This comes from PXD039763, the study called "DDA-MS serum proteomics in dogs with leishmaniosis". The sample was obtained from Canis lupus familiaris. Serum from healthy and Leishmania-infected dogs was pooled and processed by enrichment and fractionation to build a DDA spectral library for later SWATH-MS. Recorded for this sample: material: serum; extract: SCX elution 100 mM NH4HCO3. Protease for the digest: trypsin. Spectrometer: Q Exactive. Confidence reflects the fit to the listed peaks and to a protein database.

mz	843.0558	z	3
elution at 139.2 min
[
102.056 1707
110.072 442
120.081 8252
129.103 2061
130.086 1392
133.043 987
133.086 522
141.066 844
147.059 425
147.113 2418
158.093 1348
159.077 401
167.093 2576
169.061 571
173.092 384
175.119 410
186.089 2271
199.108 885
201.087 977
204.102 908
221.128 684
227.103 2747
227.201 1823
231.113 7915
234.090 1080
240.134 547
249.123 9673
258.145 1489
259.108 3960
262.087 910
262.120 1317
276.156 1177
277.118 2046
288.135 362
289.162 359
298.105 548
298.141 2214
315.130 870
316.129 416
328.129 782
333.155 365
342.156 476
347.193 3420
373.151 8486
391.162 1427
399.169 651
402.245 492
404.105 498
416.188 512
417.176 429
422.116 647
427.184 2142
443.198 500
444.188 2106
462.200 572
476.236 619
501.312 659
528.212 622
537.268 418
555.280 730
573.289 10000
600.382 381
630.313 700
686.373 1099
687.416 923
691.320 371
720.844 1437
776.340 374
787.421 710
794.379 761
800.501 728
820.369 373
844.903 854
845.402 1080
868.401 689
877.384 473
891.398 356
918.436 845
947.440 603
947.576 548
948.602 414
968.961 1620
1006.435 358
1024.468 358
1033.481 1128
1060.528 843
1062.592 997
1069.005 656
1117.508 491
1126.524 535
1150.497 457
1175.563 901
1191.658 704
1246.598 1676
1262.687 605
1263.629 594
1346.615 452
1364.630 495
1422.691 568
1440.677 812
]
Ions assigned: y5 (573.289), a2 (249.123), b3-18 (373.151), immonium F (120.081), b2-18 (259.108), y3 (347.193), PE internal (227.103), y1 (147.113), NA internal (186.089), PEA internal (298.141), PEAE internal (427.184), b4-18 (444.188), y1-18 (129.103), b2 (277.118), a1 (102.056), y11 (1246.598), y16(2+) (968.961), y2-18 (258.145), y12(2+) (720.844), b3 (391.162), y1-17 (130.086), NA-28 internal (158.093), FN internal (262.120), y2 (276.156), y17(2+) (1033.481), y6 (686.373), C(+57.02)T-28 internal (234.090), y14(2+) isotope (845.402), immonium C(cam) (133.043), AE internal (201.087), C(+57.02)T internal (262.087), y10 (1175.563), PE-28 internal (199.108), NAE internal (315.130), y14(2+) (844.903), y15(2+) (918.436), y9 (1060.528), y12 (1440.677), y13(2+) (794.379), y5-18 (555.280), y7 (787.421), y18(2+) (1069.005), y4 (476.236), b4 (462.200), b19-18(2+) (1117.508), FH(+57.02) internal (342.156), immonium H (110.072), AE-28 internal (173.092), FNA internal (333.155), y17-18(2+) (1024.468)
Likeliest peptide: EFNAETFTFH(+57.02)ADLC(+57.02)TLPEAEK, probability 90%
PTMs: carbamidomethylation on H10 and carbamidomethylation on C14; Monoisotopic mass: 2526.1373 Da; Precursor error: +3.3 ppm; Explained intensity: 72%; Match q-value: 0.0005; From protein: Albumin (ALB, P49822); Neutral mass: 2526.146 Da; Stretches of unproven order: E1-F2, L13-C14